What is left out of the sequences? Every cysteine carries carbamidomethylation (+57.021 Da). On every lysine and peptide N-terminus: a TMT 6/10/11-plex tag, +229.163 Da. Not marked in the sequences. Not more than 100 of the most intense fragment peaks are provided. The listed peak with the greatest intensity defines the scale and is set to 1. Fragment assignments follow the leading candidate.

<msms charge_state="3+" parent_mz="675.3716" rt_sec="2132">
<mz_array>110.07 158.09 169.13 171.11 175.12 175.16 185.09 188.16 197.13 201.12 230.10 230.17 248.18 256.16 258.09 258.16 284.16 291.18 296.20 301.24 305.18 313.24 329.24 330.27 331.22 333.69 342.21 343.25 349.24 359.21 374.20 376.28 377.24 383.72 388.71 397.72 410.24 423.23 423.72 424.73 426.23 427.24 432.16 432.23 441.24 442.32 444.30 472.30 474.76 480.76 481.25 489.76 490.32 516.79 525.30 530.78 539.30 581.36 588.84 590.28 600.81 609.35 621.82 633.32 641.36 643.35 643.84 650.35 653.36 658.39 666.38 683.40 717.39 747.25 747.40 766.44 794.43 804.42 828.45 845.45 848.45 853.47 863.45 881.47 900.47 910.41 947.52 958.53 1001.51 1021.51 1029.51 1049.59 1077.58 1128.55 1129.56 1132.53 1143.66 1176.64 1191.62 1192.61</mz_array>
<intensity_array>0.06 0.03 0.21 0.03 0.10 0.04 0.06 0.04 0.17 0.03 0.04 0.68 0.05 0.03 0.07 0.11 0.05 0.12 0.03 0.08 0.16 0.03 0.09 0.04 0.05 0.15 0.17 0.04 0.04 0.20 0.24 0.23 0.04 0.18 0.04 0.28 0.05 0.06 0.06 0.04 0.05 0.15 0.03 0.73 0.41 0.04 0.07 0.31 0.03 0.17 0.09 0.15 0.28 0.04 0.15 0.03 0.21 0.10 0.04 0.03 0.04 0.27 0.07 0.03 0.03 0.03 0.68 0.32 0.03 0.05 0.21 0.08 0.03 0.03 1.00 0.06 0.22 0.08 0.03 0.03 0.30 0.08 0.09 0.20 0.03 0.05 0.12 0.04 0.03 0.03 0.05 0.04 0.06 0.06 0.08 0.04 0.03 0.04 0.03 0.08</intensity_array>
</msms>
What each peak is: imm H = 110.07; internal PV-CO = 169.13; internal SP = 185.09; internal PV = 197.13; internal VT = 201.12; internal PC-CO = 230.10; tag ion = 230.17; internal PC = 258.09; internal SPV = 284.16; internal PVV = 296.20; b3^2 = 305.18; a1 = 331.22; b4^2 = 333.69; b1 = 359.21; y4^2 = 374.20; y1 = 376.28; b5-H2O^2 = 388.71; b5^2 = 397.72; y5^2 = 424.73; b6-H2O^2 = 432.23; b6^2 = 441.24; a2 = 444.30; b2 = 472.30; b7-H2O^2 = 480.76; b7-NH3^2 = 481.25; b7^2 = 489.76; y2 = 490.32; b8-NH3^2 = 530.78; b8^2 = 539.30; a3 = 581.36; b9^2 = 588.84; b3 = 609.35; y3-NH3 = 633.32; y3 = 650.35; b4 = 666.38; y4 = 747.40; a5 = 766.44; b5 = 794.43; y5 = 848.45; a6 = 853.47; b6-H2O = 863.45; b6 = 881.47; y6 = 947.52; a8 = 1049.59; b8 = 1077.58
Peptide: ELHGQSPVVTPCNK
Estimated probability: 0.99
Theoretical neutral mass: 2023.0926 Da
Matched intensity: 69%
Taxon: Mus musculus

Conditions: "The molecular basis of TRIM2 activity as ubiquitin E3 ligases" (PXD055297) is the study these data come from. The study's record names Homo sapiens and Mus musculus. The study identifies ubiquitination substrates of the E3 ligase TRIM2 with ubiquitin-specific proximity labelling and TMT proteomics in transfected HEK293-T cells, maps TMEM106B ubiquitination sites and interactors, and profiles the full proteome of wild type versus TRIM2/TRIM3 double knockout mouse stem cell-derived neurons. Experimental condition: method: TMT isobaric labelling, high pH reversed-phase fractionation, nanoLC-MS/MS DDA; fraction: fraction 11. The sample was digested using trypsin. The method of fragmentation was HCD.